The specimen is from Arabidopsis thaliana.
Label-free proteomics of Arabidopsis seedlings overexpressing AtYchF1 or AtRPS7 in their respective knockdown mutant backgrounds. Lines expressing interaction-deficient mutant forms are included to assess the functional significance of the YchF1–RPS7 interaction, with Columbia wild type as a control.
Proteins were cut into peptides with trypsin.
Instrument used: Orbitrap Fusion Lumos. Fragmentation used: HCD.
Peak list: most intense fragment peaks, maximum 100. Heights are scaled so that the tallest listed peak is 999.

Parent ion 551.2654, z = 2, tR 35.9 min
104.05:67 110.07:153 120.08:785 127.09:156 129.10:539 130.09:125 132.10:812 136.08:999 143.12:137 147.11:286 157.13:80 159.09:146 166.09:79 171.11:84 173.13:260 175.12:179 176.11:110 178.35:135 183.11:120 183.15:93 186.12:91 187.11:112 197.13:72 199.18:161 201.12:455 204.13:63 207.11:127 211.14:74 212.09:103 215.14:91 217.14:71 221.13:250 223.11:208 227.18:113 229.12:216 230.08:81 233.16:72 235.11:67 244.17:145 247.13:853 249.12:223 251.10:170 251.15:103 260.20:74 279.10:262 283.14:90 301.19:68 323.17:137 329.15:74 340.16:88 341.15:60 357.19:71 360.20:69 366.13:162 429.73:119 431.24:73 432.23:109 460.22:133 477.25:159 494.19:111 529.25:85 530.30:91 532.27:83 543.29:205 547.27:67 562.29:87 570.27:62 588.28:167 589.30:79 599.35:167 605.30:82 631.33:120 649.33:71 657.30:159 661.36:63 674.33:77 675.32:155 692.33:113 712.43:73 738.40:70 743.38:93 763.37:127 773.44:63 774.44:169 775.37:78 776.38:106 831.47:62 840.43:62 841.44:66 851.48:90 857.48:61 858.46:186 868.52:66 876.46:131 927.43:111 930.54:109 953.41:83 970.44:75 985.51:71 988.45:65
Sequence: FTGK[Carbamyl]QSYDL (prob. 85%) / other (prob. 15%)
Modifications: carbamylation on K4; Calculated monoisotopic mass: 1100.5138 Da; Precursor error: +2.2 ppm; Precursor neutral mass: 1100.516 Da; Stretches of unproven order: F1-T2, G3-K4
Interpreted peaks:
132.10  y1 +L
247.13  y2 +D
249.12  b2 +FT
477.25  b4 +GK[Carbamyl]
605.30  b5 +Q
692.33  b6 +S
229.12  y2-H2O
460.22  b4-NH3
588.28  b5-NH3
674.33  b6-H2O
221.13  a2
357.19  GK[Carbamyl]Q internal
366.13  SYD internal
494.19  QSYD internal
120.08  immonium F
136.08  immonium Y